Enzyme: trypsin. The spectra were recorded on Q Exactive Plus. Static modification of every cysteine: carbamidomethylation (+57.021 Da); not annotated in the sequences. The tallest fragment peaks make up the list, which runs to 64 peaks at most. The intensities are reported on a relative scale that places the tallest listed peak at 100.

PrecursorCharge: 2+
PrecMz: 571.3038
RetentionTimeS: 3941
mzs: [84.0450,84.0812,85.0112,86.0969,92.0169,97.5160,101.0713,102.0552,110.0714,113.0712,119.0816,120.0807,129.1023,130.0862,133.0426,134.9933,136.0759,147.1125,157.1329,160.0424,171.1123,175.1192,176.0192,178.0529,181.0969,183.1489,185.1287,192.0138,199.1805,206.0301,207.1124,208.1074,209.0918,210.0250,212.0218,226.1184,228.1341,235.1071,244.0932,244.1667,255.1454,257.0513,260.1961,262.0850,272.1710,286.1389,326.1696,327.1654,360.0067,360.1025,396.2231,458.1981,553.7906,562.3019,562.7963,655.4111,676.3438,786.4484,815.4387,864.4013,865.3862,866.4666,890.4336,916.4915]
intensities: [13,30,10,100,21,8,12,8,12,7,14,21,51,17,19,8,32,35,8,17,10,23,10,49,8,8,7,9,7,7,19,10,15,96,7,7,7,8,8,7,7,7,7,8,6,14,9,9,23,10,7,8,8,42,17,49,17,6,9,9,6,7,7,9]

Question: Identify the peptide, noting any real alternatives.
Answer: QPTCPINALK (0.99)

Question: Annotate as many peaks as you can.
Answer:
mz,ion
147.1125,y(1)
260.1961,y(2)
655.4111,y(6)
815.4387,y(7)
916.4915,y(8)
226.1184,b(2)
327.1654,b(3)
129.1023,y(1)-H2O
130.0862,y(1)-NH3
208.1074,b(2)-H2O
209.0918,b(2)-NH3
864.4013,b(8)-H2O
865.3862,b(8)-NH3
101.0713,a(1)
562.3019,prec-H2O 2+
562.7963,prec-NH3 2+
396.2231,internal PINA
84.0450,immonium Q-NH3
84.0812,immonium K-NH3
86.0969,immonium L/I
133.0426,immonium C(cam)